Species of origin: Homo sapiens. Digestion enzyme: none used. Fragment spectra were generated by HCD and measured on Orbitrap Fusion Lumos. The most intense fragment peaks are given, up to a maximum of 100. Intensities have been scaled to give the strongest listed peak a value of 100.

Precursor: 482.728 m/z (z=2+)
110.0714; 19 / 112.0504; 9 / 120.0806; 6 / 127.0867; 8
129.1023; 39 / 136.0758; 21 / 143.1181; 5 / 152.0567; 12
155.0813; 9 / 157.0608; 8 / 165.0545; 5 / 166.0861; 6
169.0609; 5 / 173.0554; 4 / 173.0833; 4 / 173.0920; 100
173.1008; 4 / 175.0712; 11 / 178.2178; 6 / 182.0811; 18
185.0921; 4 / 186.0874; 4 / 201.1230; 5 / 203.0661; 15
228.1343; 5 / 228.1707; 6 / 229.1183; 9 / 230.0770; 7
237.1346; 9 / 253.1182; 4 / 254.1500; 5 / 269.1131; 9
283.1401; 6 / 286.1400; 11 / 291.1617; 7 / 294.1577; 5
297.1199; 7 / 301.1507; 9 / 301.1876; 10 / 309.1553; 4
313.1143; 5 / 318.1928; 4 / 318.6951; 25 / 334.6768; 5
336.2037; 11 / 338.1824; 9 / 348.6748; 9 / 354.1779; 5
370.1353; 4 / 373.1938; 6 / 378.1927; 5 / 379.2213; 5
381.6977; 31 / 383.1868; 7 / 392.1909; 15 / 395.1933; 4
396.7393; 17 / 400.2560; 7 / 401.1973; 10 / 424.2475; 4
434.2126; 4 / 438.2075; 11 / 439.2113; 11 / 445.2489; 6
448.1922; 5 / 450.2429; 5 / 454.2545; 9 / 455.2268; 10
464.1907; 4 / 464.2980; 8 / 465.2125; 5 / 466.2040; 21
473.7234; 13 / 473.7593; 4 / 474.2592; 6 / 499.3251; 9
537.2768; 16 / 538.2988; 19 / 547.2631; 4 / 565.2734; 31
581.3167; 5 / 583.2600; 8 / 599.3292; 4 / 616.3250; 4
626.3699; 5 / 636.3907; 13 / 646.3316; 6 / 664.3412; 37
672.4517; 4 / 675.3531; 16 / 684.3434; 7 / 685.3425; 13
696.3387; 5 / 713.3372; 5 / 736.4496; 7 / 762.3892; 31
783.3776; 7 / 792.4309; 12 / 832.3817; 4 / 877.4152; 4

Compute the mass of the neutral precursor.
By the relation M = (m/z − 1.00728) × 2, M is 963.441 Da.

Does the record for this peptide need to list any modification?
No, there is none to report.

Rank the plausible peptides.
SDSHRLSY [0.99]

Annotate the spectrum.
182.0811 = y1, 269.1131 = y2, 538.2988 = y4, 675.3531 = y5, 338.1824 = y5++, 762.3892 = y6, 381.6977 = y6++, 877.4152 = y7, 439.2113 = y7++, 203.0661 = b2, 583.2600 = b5, 696.3387 = b6, 348.6748 = b6++, 783.3776 = b7, 392.1909 = b7++, 383.1868 = b7-H2O++, 175.0712 = a2, 473.7234 = parent-H2O++, 110.0714 = Imm-H, 136.0758 = Imm-Y